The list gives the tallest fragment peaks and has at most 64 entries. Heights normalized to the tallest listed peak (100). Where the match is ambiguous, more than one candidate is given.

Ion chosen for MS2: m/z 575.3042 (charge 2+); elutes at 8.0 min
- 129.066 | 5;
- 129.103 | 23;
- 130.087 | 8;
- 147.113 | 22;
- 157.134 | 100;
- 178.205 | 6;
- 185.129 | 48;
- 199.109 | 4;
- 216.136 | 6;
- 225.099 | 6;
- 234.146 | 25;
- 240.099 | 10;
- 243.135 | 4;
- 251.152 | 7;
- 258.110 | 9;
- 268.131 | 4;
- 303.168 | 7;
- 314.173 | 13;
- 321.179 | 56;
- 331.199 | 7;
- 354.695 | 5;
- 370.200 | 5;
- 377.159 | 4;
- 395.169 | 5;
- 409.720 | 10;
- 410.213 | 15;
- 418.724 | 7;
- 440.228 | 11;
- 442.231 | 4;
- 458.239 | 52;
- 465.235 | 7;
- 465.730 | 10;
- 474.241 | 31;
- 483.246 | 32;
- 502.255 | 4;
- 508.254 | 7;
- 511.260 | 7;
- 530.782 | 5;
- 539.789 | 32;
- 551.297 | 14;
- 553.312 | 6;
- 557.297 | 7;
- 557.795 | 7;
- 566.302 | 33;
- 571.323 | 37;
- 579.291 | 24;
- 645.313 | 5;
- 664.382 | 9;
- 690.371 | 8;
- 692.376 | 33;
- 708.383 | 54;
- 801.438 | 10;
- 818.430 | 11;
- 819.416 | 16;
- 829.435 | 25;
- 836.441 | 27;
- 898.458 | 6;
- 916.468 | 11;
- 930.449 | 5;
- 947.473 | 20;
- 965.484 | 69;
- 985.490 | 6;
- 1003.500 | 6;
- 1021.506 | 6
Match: ALEQHLHSSK
Match probability: 0.99
Close rivals: nothing close
Molecular formula: C49H80N16O16; Calculated mass: 1148.5938 Da; Precursor mass error: +0.0 ppm; Explained intensity: 92%; Source protein: Histone-lysine N-methyltransferase SETD5 (SETD5, Q9C0A6); Organism: Homo sapiens; Precursor neutral mass: 1148.594 Da; Peptide ends: one end was not made by the enzyme; Residues whose order the peaks leave open: none
Ion assignments:
147.113  y1
234.146  y2
321.179  y3
458.239  y4
571.323  y5
708.383  y6
354.695  y6(2+)
836.441  y7
418.724  y7(2+)
965.484  y8
483.246  y8(2+)
539.789  y9(2+)
185.129  b2
314.173  b3
442.231  b4
579.291  b5
692.376  b6
829.435  b7
916.468  b8
1003.500  b9
502.255  b9(2+)
129.103  y1-H2O
130.087  y1-NH3
216.136  y2-H2O
303.168  y3-H2O
440.228  y4-H2O
553.312  y5-H2O
690.371  y6-H2O
818.430  y7-H2O
819.416  y7-NH3
409.720  y7-H2O(2+)
410.213  y7-NH3(2+)
947.473  y8-H2O
474.241  y8-H2O(2+)
530.782  y9-H2O(2+)
898.458  b8-H2O
985.490  b9-H2O
157.134  a2
551.297  a5
664.382  a6
801.438  a7
566.302  p-H2O(2+)
225.099  internal HS
240.099  internal EQ-H2O
243.135  internal LE
251.152  internal HL
258.110  internal EQ
377.159  internal EQH-H2O
395.169  internal EQH
508.254  internal LEQH

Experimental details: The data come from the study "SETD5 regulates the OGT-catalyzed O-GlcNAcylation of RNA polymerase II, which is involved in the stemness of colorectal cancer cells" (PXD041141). The sample was obtained from Homo sapiens. The study asks how SETD5 drives stemness of colorectal cancer cells and whether it mediates OGT-catalyzed O-GlcNAcylation of RNA polymerase II. For mass spectrometry, Flag-tagged SETD5 was expressed in HEK293T cells together with OGT under OGA inhibitor (Thiamet-G) treatment, immunoprecipitated, and gel-digested to map its O-GlcNAcylation sites. Conditions of this sample: material: cells; genotype: overexpression of Flag-tagged SETD5 and OGT; treatment: Thiamet-G (OGA inhibitor); extract: anti-FLAG immunoprecipitation, SETD5 gel band in-gel tryptic digest. Protease: trypsin. The peptide ions were fragmented by HCD; the mass spectrometer was Orbitrap Fusion Lumos.